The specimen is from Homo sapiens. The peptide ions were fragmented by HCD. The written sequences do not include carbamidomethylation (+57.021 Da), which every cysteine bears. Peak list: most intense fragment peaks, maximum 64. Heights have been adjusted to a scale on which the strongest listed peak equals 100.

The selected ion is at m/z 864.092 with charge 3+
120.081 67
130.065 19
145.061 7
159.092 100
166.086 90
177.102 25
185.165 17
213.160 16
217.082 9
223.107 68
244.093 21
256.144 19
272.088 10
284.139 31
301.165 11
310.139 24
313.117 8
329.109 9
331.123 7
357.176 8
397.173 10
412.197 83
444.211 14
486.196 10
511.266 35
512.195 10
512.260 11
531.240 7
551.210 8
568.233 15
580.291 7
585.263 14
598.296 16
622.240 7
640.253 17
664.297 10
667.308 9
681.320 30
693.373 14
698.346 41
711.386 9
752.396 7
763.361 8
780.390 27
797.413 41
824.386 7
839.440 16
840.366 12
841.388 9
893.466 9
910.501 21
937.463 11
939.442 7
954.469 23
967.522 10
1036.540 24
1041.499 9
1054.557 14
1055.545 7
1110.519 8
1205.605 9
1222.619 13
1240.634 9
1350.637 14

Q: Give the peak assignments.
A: [(166.086, "y(1)"), (223.107, "y(2)"), (310.139, "y(3)"), (397.173, "y(4)"), (512.195, "y(5)"), (640.253, "y(6)"), (840.366, "y(8)"), (939.442, "y(9)"), (1350.637, "y(12)"), (213.160, "b(2)"), (698.346, "b(7)"), (797.413, "b(8)"), (910.501, "b(9)"), (967.522, "b(10)"), (1054.557, "b(11)"), (1240.634, "b(12)"), (622.240, "y(6)-18"), (681.320, "b(7)-17"), (780.390, "b(8)-17"), (893.466, "b(9)-17"), (1036.540, "b(11)-18"), (1222.619, "b(12)-18"), (185.165, "a(2)"), (145.061, "internal GS"), (244.093, "internal EN"), (256.144, "internal WP-28"), (284.139, "internal WP"), (313.117, "internal QDS-18"), (331.123, "internal QDS"), (357.176, "internal LQD"), (412.197, "internal PWQ"), (444.211, "internal SLQD"), (511.266, "internal PWQV"), (598.296, "internal PWQVS"), (711.386, "internal PWQVSL"), (120.081, "immonium F"), (159.092, "immonium W")]

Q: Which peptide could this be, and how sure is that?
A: IVNGENAVLGSWPWQVSLQDSSGF [99%]

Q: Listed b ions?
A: b2, b7, b8, b9, b10, b11 and b12.

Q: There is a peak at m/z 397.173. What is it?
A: mz=397.173; ion=y(4); description=the last 4 residues (SSGF), charge 1+

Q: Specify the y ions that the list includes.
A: y1, y2, y3, y4, y5, y6, y8, y9 and y12.